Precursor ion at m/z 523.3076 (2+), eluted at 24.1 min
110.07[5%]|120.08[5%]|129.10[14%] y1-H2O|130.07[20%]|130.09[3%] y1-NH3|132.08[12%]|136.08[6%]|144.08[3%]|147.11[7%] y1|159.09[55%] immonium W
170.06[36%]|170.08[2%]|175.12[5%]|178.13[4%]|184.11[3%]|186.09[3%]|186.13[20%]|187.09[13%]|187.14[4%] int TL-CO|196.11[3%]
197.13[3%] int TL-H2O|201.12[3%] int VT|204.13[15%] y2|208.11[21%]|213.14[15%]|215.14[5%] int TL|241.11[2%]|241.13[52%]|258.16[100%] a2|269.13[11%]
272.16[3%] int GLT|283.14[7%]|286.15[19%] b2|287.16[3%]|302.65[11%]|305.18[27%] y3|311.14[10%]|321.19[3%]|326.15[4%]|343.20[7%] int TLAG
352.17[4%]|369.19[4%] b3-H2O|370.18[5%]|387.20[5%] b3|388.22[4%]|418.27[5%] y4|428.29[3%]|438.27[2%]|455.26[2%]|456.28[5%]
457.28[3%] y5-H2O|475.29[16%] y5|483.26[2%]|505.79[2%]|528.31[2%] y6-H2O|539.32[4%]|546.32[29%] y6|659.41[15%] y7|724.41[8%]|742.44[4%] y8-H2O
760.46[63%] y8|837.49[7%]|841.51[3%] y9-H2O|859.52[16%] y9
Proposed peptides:
1. WVTLAGLTGK: near certain
Chemical formula: C49H80N12O13 | Bonds covered: 9 of 9 | Organism: Brachypodium distachyon | Observed mass: 1044.601 Da | Residues the ladder does not order: none

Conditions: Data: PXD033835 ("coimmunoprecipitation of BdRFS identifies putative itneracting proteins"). Taxonomy: Brachypodium distachyon. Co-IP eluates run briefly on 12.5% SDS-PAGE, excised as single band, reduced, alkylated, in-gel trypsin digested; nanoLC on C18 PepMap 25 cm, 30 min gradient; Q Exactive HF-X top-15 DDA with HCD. The protein sample was treated with trypsin for digestion. The experiment used HCD for fragmentation.